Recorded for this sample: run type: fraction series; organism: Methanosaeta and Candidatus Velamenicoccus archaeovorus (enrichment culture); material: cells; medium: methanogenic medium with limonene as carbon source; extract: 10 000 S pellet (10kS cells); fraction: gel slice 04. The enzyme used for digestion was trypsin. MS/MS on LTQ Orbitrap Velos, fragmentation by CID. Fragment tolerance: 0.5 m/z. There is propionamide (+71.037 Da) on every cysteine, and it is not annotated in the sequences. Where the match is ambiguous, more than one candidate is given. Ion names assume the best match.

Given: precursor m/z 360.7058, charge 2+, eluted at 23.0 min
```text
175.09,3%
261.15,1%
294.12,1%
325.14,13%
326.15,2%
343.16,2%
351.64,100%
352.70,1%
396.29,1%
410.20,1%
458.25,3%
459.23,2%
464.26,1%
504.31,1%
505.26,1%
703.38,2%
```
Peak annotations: 351.64 -> precursor-18(2+)
Interpretation: QGALGFK - high, 95%
Matched intensity: 73%
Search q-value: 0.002
Neutral mass: 719.397 Da
Order taken from the database: Q1-K7